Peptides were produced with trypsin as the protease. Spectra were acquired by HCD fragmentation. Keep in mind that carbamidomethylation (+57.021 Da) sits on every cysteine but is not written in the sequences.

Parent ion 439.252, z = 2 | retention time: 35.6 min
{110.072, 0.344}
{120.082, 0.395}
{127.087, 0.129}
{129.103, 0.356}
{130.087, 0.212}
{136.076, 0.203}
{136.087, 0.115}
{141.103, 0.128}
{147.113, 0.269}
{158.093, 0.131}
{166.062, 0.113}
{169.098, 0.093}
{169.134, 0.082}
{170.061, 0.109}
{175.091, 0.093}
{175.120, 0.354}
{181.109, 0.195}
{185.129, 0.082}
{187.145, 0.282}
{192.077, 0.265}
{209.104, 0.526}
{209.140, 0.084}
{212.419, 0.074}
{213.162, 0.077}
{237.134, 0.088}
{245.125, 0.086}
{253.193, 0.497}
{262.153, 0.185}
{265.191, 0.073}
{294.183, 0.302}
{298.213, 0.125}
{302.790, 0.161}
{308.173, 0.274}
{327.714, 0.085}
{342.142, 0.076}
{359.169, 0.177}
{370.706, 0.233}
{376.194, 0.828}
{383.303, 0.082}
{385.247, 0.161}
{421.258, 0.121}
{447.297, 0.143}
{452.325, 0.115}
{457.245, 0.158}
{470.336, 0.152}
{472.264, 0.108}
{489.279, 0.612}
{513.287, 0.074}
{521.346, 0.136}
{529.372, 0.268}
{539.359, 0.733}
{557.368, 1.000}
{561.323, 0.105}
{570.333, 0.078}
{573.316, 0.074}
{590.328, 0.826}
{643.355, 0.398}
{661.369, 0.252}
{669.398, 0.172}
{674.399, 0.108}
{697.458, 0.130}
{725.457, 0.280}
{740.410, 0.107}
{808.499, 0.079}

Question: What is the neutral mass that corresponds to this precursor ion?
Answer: 876.489 Da = 2 × (m/z − 1.00728).

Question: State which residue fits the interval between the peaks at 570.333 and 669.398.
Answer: Delta = 99.065; match: valine (V) (residue mass 99.068).

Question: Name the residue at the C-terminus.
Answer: It is lysine (K).

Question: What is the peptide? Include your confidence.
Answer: {"AHVLYFK": 0.99}

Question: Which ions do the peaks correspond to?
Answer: immonium H at 110.072 | immonium F at 120.082 | y1-H2O at 129.103 | y1-NH3 at 130.087 | immonium Y at 136.076 | y1 at 147.113 | a2 at 181.109 | b2 at 209.104 | y2 at 294.183 | b3 at 308.173 | b4 at 421.258 | y3 at 457.245 | int HVLY at 513.287 | y4 at 570.333 | y5 at 669.398

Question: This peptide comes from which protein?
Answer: Tetratricopeptide repeat protein 7B (Ttc7b, E9Q6P5, Mus musculus), residues 225 to 231 (other genes whose proteins hold it: 1).

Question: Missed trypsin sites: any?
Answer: There are none.